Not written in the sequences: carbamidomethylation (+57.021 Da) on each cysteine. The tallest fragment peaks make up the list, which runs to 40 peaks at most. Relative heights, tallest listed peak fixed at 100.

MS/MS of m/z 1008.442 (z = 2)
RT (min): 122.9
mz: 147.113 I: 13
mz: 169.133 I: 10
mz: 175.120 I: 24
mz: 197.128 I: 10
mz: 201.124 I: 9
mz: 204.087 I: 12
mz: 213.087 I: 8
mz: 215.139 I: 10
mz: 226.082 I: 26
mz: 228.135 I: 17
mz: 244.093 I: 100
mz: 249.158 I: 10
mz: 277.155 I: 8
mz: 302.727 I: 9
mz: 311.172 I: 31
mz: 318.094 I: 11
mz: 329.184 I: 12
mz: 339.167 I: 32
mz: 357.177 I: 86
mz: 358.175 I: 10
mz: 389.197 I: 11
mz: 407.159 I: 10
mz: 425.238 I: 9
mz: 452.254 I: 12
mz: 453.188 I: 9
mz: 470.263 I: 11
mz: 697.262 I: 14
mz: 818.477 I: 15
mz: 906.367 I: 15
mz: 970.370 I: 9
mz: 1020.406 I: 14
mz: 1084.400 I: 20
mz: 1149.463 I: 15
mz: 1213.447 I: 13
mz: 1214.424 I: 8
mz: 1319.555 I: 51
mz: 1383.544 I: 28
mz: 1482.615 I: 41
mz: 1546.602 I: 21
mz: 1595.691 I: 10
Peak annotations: y1 +R at 175.120, y3 +M[Oxidation]M at 453.188, y5 +ED at 697.262, y8 +GTD at 970.370, y9 +N at 1084.400, y10 +E at 1213.447, y12 +GL at 1383.544, y13 +Y at 1546.602, b2 +EN at 244.093, b3 +I at 357.177, b4 +L at 470.263, y3-CH4SO at 389.197, y8-CH4SO at 906.367, y9-CH4SO at 1020.406, y12-CH4SO at 1319.555, y13-CH4SO at 1482.615, y14-CH4SO at 1595.691, b2-H2O at 226.082, b3-H2O at 339.167, b4-H2O at 452.254, a3 at 329.184, int(NI) at 228.135, int(LY-CO) at 249.158, int(LY) at 277.155
Ranking:
1. ENILYGLENGTDEDM[Oxidation]MR (0.50)
2. ENILYGLENGTDEDMM[Oxidation]R (0.50)
The doubt is over which residue is modified.
Organism: Caenorhabditis elegans
Observed mass: 2014.869 Da

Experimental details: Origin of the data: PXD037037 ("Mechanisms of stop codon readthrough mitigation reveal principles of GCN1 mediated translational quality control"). Organisms in this study: Caenorhabditis elegans and Homo sapiens. The proteins had been digested by trypsin. Acquisition: HCD on Q Exactive HF.